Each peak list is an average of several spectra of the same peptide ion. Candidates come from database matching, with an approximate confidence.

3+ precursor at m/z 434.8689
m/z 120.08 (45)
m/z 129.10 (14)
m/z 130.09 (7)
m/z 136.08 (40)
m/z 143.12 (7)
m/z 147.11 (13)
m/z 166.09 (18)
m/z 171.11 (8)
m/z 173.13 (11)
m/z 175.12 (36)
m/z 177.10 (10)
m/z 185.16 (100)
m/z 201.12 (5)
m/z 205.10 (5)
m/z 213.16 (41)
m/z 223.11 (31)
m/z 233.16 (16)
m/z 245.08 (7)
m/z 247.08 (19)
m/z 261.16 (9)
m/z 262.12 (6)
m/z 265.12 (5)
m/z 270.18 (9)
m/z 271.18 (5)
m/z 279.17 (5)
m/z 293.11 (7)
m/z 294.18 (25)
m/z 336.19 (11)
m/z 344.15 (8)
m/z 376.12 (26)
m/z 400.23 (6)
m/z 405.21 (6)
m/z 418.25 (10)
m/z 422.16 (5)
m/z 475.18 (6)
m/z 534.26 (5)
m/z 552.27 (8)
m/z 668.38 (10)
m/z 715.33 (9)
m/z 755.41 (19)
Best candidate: MDEVIYEEFK
Certainty: confident, 99%
Intensity explained: 37%
Bond coverage: 7 of 9
Taxon: Escherichia coli
Order taken from the database: M1-D2
Peak assignments: [(120.08, "immonium F"), (136.08, "immonium Y"), (376.12, "b3"), (294.18, "y2"), (247.08, "b2"), (129.10, "y1-H2O"), (147.11, "y1"), (715.33, "y5"), (344.15, "int DEV"), (552.27, "y4"), (130.09, "y1-NH3"), (405.21, "y3-H2O"), (475.18, "b4"), (422.16, "int YEE"), (534.26, "y4-H2O")]

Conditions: The sample is from Escherichia coli. Frag. method: HCD.